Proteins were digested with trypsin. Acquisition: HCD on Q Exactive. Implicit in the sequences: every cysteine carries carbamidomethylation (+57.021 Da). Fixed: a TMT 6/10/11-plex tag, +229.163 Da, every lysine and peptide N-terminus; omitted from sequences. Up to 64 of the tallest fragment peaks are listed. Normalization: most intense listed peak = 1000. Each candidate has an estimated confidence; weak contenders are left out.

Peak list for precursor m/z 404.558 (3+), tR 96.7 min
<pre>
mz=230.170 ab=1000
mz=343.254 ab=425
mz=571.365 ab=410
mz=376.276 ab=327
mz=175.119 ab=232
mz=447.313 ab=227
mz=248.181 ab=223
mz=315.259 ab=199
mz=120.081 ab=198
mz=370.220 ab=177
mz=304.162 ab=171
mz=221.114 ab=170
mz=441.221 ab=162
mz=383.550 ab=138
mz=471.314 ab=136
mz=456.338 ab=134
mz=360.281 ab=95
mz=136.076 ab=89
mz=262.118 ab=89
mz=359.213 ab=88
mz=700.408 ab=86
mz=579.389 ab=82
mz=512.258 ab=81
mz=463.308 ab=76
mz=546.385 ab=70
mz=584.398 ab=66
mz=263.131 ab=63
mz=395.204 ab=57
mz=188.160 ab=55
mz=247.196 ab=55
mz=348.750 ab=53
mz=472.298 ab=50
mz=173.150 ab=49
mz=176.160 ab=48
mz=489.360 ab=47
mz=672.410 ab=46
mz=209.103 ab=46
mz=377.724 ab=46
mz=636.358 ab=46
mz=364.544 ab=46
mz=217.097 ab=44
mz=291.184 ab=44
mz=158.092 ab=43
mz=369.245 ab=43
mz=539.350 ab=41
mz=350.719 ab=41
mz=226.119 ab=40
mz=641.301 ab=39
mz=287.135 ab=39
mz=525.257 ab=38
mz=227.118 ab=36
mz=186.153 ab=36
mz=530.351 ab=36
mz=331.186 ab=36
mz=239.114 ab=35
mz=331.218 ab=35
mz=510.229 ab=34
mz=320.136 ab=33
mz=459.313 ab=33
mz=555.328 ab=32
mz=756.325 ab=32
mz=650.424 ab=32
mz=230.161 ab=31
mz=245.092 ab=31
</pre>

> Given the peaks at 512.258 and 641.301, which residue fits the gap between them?
They sit 129.043 apart, and that matches glutamate (E) (residue mass 129.043).

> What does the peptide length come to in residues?
8 residues.

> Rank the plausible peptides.
ILDEAHER
Match confidence: 90%
Other candidates: IIDEAHER [5%]

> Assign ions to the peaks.
158.092 -> y1-NH3+, 175.119 -> y1+, 221.114 -> y3++, 230.170 -> cleaved tag, 287.135 -> y2-NH3+, 304.162 -> y2+, 315.259 -> a1+, 343.254 -> b1+, 441.221 -> y3+, 456.338 -> b2+, 512.258 -> y4+, 571.365 -> b3+, 641.301 -> y5+, 672.410 -> a4+, 700.408 -> b4+, 756.325 -> y6+

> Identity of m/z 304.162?
m/z 304.162 is assigned as y2+, that is, the last 2 residues (ER), charge 1+.

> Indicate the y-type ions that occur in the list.
y1, y2, y3, y4, y5 and y6.

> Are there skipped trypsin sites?
The peptide contains none.

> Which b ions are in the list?
b1, b2, b3 and b4.